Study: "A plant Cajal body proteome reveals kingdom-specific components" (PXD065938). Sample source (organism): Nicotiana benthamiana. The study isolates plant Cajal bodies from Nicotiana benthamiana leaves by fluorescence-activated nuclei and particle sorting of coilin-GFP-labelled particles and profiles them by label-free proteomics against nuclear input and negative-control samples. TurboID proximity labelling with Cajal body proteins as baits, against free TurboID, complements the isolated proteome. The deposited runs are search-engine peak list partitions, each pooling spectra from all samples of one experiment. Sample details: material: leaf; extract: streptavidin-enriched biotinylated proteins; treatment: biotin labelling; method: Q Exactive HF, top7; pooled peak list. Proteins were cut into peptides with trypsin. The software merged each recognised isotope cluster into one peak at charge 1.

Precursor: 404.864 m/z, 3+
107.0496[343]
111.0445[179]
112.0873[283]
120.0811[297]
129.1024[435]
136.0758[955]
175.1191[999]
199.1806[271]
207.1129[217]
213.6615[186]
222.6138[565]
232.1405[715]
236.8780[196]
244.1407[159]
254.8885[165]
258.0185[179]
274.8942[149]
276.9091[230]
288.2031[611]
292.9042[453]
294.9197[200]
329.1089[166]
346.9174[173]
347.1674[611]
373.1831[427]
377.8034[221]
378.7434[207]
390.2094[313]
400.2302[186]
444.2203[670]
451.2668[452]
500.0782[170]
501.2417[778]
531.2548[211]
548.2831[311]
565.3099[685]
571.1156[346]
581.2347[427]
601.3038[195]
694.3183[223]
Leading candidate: RSEQM[Oxidation]NYLR (high)
Modifications: oxidation on M5
Chemical formula: C49H81N17O17S
Share of listed intensity explained: 39%
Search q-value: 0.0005
Measured neutral mass: 1211.570 Da
Order not fixed by the main ion series: R1-S2
What each peak is: [(175.1191, "y(1)"), (136.0758, "imm. Y"), (501.2417, "b(4)"), (565.3099, "y(4)"), (288.2031, "y(2)"), (451.2668, "y(3)"), (373.1831, "b(3)"), (548.2831, "y(4)-17"), (112.0873, "imm. R-17"), (244.1407, "b(2)")]